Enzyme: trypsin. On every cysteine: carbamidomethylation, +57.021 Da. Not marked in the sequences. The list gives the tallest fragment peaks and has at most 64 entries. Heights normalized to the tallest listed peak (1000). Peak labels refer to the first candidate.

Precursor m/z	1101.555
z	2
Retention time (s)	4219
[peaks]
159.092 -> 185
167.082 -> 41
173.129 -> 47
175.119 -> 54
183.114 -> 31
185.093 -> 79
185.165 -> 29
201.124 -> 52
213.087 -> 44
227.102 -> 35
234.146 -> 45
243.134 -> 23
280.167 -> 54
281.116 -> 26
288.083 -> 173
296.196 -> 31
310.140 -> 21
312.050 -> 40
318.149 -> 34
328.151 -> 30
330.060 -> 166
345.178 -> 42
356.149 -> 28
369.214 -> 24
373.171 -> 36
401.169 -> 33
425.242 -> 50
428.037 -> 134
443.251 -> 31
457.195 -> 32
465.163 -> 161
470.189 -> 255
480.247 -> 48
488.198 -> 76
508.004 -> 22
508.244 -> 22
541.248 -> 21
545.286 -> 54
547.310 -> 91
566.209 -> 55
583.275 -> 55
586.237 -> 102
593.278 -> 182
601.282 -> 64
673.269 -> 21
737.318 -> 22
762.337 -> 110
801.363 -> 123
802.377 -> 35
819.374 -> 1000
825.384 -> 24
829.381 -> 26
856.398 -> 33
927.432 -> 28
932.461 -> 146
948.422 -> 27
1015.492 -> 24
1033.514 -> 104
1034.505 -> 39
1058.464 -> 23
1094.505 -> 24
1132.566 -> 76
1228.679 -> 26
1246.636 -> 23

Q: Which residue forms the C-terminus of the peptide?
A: Lysine (K).

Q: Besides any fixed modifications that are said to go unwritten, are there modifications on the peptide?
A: No modification to report.

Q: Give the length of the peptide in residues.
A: A total of 20 residues.

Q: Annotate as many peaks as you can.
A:
m/z 173.13: int IS-CO
m/z 183.11: int IS-H2O
m/z 201.12: int IS
m/z 227.10: int PE
m/z 234.15: y2
m/z 243.13: int LE
m/z 288.08: b3
m/z 310.14: int PET-H2O
m/z 328.15: int PET
m/z 345.18: y3-H2O
m/z 373.17: a4
m/z 401.17: b4
m/z 443.25: int SILE
m/z 457.20: int PETE
m/z 470.19: b5-H2O
m/z 488.20: b5
m/z 583.28: b6-H2O
m/z 586.24: int PETEE
m/z 593.28: y5
m/z 601.28: b6
m/z 673.27: int PETEES
m/z 801.36: y7-H2O
m/z 819.37: y7
m/z 825.38: b8-H2O
m/z 932.46: y8
m/z 1015.49: y9-H2O
m/z 1033.51: y9
m/z 1132.57: y10
m/z 1246.64: y11

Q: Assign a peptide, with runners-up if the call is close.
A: DGDISILELNVTLPETEESK (99%)

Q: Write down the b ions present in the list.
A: b3, b4, b5 and b6.